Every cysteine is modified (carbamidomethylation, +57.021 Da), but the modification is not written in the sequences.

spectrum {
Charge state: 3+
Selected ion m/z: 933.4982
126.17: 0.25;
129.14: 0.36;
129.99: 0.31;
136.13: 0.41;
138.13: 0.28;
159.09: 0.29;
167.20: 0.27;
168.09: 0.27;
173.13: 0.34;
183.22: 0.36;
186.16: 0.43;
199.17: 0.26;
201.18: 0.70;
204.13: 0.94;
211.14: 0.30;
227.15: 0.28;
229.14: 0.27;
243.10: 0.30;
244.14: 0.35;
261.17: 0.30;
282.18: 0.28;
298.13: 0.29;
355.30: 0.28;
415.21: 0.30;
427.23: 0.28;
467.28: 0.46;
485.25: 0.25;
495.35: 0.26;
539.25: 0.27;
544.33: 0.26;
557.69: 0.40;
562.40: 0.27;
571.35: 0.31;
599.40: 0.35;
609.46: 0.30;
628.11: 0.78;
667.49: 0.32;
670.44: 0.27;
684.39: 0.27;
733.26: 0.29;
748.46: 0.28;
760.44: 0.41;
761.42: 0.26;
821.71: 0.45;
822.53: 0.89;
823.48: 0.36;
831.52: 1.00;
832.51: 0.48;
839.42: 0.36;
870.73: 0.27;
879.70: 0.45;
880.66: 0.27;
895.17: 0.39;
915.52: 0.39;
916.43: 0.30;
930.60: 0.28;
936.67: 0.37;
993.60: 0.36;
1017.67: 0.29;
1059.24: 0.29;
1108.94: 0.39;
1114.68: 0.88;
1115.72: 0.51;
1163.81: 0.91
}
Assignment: EVANAVVRPLGQVLGT[Phospho]PSVAGSENLLK (secure, 98%)
Mods: phosphorylation on T16; Elemental formula: C119H205N34O41P; Mass error: -0.4 ppm; Matched intensity: 40%; Backbone bonds with an ion: 10 of 26; From protein: Ral GTPase-activating protein subunit beta (RALGAPB, Q86X10); Taxon: Homo sapiens; Measured neutral mass: 2797.473 Da
Peak labels: 831.52 y8, 822.53 b8-17, 1114.68 y11, 201.18 a2, 1115.72 y11 iso1, 832.51 y8 iso1, 467.28 b5-18, 760.44 y7, 936.67 b9, 839.42 b8, 129.14 y1-18, 823.48 b8-17 iso1, 599.40 y12-98^2 or y5-17, 667.49 b13^2, 211.14 b2-18, 1017.67 y10, 355.30 y3-18, 930.60 y9, 282.18 b3-18, 229.14 b2, 684.39 y14-98^2, 761.42 y7 iso1, 485.25 b5

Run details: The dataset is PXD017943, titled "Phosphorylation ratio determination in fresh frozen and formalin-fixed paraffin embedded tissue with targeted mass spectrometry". The sample under study is from Homo sapiens. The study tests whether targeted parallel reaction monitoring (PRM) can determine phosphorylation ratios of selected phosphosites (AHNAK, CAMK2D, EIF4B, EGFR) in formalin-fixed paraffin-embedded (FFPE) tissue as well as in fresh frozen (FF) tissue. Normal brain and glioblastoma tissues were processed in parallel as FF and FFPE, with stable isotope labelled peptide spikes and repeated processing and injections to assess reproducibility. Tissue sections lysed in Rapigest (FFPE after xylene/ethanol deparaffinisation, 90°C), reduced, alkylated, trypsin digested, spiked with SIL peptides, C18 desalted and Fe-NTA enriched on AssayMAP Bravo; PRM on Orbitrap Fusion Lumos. Sample details: material: fresh frozen brain tissue; clinical group: normal brain. Which instrument? Orbitrap Fusion Lumos. Expect fragment mass errors of up to 0.5 m/z.